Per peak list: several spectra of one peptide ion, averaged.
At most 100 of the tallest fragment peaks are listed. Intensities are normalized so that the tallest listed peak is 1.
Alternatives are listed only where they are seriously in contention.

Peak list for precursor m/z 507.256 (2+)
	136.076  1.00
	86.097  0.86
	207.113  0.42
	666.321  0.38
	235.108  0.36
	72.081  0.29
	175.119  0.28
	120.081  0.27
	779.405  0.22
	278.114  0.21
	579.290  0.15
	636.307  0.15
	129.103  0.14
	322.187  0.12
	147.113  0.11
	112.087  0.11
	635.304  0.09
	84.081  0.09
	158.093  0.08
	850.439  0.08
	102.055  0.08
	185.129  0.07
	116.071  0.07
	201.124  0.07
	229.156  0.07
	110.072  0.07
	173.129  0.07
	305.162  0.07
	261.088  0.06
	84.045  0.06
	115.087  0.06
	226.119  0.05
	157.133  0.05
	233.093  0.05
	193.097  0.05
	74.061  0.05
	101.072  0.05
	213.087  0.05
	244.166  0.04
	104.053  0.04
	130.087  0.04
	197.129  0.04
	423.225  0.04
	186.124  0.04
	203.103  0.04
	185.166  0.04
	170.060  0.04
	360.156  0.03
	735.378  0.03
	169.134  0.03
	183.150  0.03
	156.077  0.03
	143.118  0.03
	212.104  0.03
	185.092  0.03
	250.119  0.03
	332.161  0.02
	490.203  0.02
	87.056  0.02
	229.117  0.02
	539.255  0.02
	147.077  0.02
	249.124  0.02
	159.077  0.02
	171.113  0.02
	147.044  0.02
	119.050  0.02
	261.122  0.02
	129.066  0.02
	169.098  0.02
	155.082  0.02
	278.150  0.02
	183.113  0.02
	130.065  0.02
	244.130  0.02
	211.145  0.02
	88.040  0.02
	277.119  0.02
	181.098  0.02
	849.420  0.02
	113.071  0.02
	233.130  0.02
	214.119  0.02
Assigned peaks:
m/z 175.12: y_1 +R
m/z 322.19: y_2 +F
m/z 579.29: y_5 +AGE
m/z 666.32: y_6 +S
m/z 779.41: y_7 +L
m/z 850.44: y_8 +A
m/z 235.11: b_2 +YA
m/z 158.09: y_1-NH3
m/z 305.16: y_2-NH3
m/z 207.11: a_2
m/z 101.07: int. AG-CO
m/z 129.07: int. AG
m/z 157.13: int. AL-CO
m/z 159.08: int. SA
m/z 173.13: int. LS-CO
m/z 183.11: int. LS-H2O
m/z 185.13: int. AL
m/z 201.12: int. LS
m/z 249.12: int. EF-CO
m/z 277.12: int. EF
m/z 84.05: imm. E-H2O
m/z 86.10: imm. L/I
m/z 102.06: imm. E
m/z 112.09: imm. R-NH3
m/z 120.08: imm. F
m/z 136.08: imm. Y
Peptide candidates:
1. YALSAGEFR [confident]
Modified residues: none; Calculated mass: 1012.4978 Da; Residues whose order the peaks leave open: A5-E7

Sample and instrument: Sample from Escherichia coli. These are HCD spectra.